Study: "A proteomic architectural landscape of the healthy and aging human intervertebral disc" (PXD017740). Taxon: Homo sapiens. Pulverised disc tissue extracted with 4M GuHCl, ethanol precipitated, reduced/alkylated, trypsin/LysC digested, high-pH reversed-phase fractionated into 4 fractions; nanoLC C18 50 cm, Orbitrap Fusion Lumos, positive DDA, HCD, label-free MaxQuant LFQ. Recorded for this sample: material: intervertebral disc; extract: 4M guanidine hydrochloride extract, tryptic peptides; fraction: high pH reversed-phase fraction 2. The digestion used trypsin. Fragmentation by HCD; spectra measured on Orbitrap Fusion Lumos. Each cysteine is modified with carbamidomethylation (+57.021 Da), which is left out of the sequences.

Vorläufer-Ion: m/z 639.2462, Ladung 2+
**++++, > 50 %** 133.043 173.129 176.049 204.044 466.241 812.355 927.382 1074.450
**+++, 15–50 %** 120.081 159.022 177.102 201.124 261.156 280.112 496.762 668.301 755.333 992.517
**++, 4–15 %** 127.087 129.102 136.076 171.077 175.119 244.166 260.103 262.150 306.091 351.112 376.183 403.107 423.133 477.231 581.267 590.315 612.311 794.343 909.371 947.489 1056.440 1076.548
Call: (carb)-CFDGSSDGFSR, probability 90%
PTMs: carbamylation on the N-terminus | Chemical formula: C51H72N16O21S | Mass error: -0.0 ppm | Explained intensity: 68% | Backbone bonds with an ion: 9 of 10 | Protein: Cartilage intermediate layer protein 2 (CILP2, Q8IUL8) | Protein's organism: Homo sapiens | Observed mass: 1276.478 Da
Ion assignments: 120.081 [imm F], 133.043 [imm C(cam)], 175.119 [y1], 176.049 [a1], 204.044 [b1], 262.150 [y2], 351.112 [b2], 466.241 [y4], 581.267 [y5], 668.301 [y6], 755.333 [y7], 794.343 [y8-H2O], 812.355 [y8], 909.371 [y9-H2O], 927.382 [y9], 1056.440 [y10-H2O], 1074.450 [y10]